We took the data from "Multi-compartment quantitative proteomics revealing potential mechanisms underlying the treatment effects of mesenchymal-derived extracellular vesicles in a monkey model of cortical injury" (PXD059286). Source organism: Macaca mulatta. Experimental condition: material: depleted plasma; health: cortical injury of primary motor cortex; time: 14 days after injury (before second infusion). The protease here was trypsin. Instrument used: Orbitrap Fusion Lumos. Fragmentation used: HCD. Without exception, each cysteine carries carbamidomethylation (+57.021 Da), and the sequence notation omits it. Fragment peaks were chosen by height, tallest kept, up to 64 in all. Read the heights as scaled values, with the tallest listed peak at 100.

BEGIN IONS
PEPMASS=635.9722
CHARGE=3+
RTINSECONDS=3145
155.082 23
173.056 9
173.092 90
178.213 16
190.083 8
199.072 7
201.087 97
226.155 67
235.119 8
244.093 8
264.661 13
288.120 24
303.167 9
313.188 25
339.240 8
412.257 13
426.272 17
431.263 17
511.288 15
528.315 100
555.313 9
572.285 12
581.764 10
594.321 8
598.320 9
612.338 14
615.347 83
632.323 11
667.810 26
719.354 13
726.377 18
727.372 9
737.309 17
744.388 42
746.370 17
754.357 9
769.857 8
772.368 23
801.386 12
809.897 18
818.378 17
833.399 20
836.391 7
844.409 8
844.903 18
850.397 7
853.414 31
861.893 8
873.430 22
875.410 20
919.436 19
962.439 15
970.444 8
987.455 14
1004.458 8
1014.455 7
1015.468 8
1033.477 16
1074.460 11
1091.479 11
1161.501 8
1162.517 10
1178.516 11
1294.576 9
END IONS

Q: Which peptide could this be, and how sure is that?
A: {"AESPKVCFNEESPKIGN": 0.99}

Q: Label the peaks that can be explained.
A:
190.083,y2
303.167,y3
431.263,y4
528.315,y5
264.661,y5^2
615.347,y6
744.388,y7
873.430,y8
1294.576,y11
809.897,y14^2
853.414,y15^2
201.087,b2
288.120,b3
612.338,b6
772.368,b7
919.436,b8
1033.477,b9
1162.517,b10
581.764,b10^2
173.056,y2-17
511.288,y5-17
598.320,y6-17
726.377,y7-18
970.444,y9-17
801.386,y14-17^2
844.409,y15-18^2
844.903,y15-17^2
594.321,b6-18
754.357,b7-18
1015.468,b9-18
173.092,a2
226.155,internal PK
244.093,internal NE
313.188,internal SPK
339.240,internal PKI
412.257,internal SPKV
426.272,internal SPKI
632.323,internal PKVCF
746.370,internal PKVCFN

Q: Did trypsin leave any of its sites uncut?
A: Cleavage was missed after K5 and K14, for a total of 2.